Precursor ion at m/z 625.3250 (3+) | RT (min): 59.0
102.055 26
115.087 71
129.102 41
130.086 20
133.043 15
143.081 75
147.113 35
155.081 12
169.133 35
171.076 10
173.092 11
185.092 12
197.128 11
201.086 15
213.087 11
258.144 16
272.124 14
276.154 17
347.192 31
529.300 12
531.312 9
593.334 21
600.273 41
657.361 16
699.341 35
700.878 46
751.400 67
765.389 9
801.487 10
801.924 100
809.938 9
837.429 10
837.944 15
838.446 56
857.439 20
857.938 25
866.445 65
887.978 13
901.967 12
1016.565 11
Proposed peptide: AAETTSQQERLQAIAEK 99%
Chemical formula: C77H132N24O30; Calculated monoisotopic mass: 1872.9541 Da; Error: -0.5 ppm; Bond coverage: 12 of 16; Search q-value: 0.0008; From protein: Paralemmin-1 (PALM, O75781); Position in protein: 5-21; Taxon: Homo sapiens; Measured neutral mass: 1872.953 Da
Fragment ions:
102.055 26 imm(E)
115.087 71 a(2)
129.102 41 y(1)-H2O
130.086 20 y(1)-NH3
133.043 15 n/a
143.081 75 b(2)
147.113 35 y(1)
155.081 12 n/a
169.133 35 n/a
171.076 10 n/a
173.092 11 int. AE-CO
185.092 12 n/a
197.128 11 n/a
201.086 15 int. AE
213.087 11 n/a
258.144 16 y(2)-H2O
272.124 14 b(3)
276.154 17 y(2)
347.192 31 y(3)
529.300 12 y(9)++
531.312 9 y(5)
593.334 21 y(10)++
600.273 41 n/a
657.361 16 y(11)++
699.341 35 b(13)-NH3++
700.878 46 y(12)++
751.400 67 y(13)++
765.389 9 n/a
801.487 10 n/a
801.924 100 y(14)++
809.938 9 n/a
837.429 10 n/a
837.944 15 n/a
838.446 56 n/a
857.439 20 y(15)-H2O++
857.938 25 y(15)-NH3++
866.445 65 y(15)++
887.978 13 n/a
901.967 12 y(16)++
1016.565 11 n/a

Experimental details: The sample is from Homo sapiens. Sample details: material: brain; extract: sarkosyl-insoluble fraction; method: label-free LC-MS/MS, Q Exactive Plus. Proteolytic enzyme: trypsin. Peptide fragmentation: HCD.